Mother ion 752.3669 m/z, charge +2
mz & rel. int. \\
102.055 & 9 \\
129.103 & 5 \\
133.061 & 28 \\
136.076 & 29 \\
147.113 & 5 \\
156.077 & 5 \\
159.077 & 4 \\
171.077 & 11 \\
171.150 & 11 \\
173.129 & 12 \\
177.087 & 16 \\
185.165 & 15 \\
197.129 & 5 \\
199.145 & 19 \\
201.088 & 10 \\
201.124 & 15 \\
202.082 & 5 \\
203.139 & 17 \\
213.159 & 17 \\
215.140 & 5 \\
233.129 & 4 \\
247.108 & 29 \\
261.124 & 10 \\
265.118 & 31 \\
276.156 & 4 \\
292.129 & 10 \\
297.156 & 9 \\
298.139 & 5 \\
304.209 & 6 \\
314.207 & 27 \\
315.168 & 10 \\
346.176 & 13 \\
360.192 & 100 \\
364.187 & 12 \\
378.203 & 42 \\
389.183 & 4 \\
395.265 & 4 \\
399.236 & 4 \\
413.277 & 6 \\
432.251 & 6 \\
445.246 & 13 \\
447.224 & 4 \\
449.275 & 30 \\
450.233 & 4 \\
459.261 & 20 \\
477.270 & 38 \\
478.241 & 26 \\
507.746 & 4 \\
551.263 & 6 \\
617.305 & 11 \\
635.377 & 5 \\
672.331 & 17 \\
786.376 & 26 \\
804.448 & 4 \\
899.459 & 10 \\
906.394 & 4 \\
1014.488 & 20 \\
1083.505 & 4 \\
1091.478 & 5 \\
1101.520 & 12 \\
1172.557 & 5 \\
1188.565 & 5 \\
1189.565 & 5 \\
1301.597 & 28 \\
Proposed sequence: RLEASDGGLDSAELA (very strong, 99%)
Modifications: none
Calculated mass: 1502.7213 Da
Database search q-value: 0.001
Precursor neutral mass: 1502.719 Da
Peptide ends: one end was not made by the enzyme
Order not fixed by the main ion series: R1-E3, A4-D6, L14-A15
Annotation:
y2	203.14
b3	399.24
b6	672.33
b8	786.38
b9	899.46
b9 2+	450.23
b10	1014.49
b10 2+	507.75
b11	1101.52
b11 2+	551.26
b12	1172.56
b13	1301.60
b11-H2O	1083.51
imm. E	102.06

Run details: Derived from Homo sapiens. Experimental condition: material: brain microvessels; extract: tryptic peptides (FASP). Enzymatic digestion was performed using trypsin. Setup: Q Exactive HF, HCD.